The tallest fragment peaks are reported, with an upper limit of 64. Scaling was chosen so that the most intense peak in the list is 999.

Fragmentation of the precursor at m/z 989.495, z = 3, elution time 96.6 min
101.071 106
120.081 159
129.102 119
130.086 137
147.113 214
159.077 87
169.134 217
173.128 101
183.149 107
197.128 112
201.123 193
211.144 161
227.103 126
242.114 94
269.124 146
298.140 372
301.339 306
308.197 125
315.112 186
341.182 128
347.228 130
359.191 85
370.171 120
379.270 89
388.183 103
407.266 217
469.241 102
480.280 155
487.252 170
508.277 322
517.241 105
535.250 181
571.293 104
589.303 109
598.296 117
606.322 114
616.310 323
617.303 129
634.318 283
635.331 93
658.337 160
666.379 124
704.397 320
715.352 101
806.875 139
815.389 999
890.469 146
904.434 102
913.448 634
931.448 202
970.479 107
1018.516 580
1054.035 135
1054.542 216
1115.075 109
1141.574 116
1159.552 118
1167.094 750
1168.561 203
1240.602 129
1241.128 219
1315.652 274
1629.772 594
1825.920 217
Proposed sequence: VTGTQFPEAPLPVPCNPNDVSHGYVTVK
Confidence: 0.99
Chemical formula: C133H204N34O41S | Calculated monoisotopic mass: 2965.4644 Da | Backbone bonds with an ion: 14 of 27 | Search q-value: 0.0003 | Species: Mus musculus | Neutral mass: 2965.463 Da
Assignments:
101.071 106 imm. Q
120.081 159 imm. F
129.102 119 y1-H2O
130.086 137 y1-NH3
147.113 214 y1
159.077 87 int. TG
169.134 217 int. PV-CO
173.128 101 a2
183.149 107 int. PL-CO
197.128 112 int. PV
201.123 193 b2
211.144 161 int. PL
227.103 126 int. PE
242.114 94 unknown
269.124 146 unknown
298.140 372 int. PEA
301.339 306 unknown
308.197 125 int. PLP
315.112 186 int. PCN
341.182 128 b4-H2O
347.228 130 y3
359.191 85 b4
370.171 120 unknown
379.270 89 unknown
388.183 103 int. TGTQ
407.266 217 int. PLPV
469.241 102 b5-H2O
480.280 155 unknown
487.252 170 b5
508.277 322 int. PEAPL
517.241 105 unknown
535.250 181 unknown
571.293 104 unknown
589.303 109 unknown
598.296 117 unknown
606.322 114 a6
616.310 323 b6-H2O
617.303 129 b6-NH3
634.318 283 b6
635.331 93 unknown
658.337 160 y12 2+
666.379 124 y6
704.397 320 unknown
715.352 101 y13 2+
806.875 139 y15-NH3 2+
815.389 999 y15 2+
890.469 146 y8
904.434 102 y17-H2O 2+
913.448 634 y17 2+
931.448 202 b9
970.479 107 unknown
1018.516 580 y19 2+
1054.035 135 y20 2+
1054.542 216 y20 2+ isotope
1115.075 109 unknown
1141.574 116 b11
1159.552 118 unknown
1167.094 750 y22 2+
1168.561 203 unknown
1240.602 129 y23 2+
1241.128 219 unknown
1315.652 274 y12
1629.772 594 y15
1825.920 217 unknown

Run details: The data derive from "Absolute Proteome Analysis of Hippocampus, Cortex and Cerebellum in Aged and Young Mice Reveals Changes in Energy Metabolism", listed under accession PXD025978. The sample was prepared from Mus musculus. Experimental condition: strain: C57BL/10J; extract: SDS lysate, MED FASP LysC and trypsin digest. Digestion protease: trypsin. Measured on Q Exactive HF (HCD).